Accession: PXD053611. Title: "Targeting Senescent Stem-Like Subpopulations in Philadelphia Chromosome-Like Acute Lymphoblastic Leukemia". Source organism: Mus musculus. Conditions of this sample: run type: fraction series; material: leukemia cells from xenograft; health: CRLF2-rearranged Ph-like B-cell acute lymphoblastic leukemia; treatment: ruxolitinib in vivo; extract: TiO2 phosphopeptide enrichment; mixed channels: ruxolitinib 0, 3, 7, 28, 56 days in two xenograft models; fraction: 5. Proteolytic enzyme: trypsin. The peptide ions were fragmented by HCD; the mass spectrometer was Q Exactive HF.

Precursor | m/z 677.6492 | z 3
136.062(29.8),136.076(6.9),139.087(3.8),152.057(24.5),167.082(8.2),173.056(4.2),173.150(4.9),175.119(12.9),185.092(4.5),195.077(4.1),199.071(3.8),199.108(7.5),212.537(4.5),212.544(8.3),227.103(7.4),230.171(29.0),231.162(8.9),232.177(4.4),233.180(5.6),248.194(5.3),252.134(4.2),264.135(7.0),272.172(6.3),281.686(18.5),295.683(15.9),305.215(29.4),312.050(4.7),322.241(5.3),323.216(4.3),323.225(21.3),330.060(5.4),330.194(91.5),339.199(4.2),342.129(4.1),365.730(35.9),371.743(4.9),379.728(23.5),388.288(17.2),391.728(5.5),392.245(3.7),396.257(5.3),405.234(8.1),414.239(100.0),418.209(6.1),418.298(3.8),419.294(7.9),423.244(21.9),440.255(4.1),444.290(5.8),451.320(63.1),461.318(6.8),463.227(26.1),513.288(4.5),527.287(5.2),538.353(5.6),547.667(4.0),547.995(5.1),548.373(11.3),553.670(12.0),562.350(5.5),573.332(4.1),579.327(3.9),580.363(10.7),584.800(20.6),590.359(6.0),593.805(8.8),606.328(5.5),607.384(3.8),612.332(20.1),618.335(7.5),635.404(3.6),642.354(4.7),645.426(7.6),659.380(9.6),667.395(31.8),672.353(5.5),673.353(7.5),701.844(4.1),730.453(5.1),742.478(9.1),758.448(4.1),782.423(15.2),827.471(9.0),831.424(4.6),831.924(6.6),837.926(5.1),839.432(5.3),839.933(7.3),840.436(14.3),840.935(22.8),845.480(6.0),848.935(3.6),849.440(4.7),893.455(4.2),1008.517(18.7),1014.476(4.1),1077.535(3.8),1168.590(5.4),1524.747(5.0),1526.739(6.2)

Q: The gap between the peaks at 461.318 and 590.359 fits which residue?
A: With a residue mass of 129.043, glutamate (E) matches the gap of 129.041.

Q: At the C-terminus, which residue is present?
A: Lysine [K].

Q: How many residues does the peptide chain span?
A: Residue count: 11.

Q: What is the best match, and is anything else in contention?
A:
- [+304.2071]-RES[+79.9663]VS[+79.9663]PEDSEK[+304.2071], probability 0.99

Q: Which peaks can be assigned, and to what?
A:
- 231.162: b1(2+)
- 295.683: b2(2+)
- 305.215: cleaved tag
- 330.194: b3-H3PO4(2+)
- 342.129: int. PED
- 379.728: b4-H3PO4(2+)
- 451.320: y1
- 461.318: b1
- 463.227: b5-H3PO4(2+)
- 562.350: y2-H2O
- 573.332: b2-NH3
- 580.363: y2
- 590.359: b2
- 659.380: b3-H3PO4
- 667.395: y3
- 758.448: b4-H3PO4
- 782.423: y4
- 893.455: y5-H2O
- 1008.517: y6
- 1077.535: y7-H3PO4

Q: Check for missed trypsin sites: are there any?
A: 1, namely after R1.

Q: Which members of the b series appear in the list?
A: b1 and b2.

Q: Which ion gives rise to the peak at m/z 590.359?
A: For m/z 590.359, the assignment is b2: the first 2 residues (RE), charge 1+.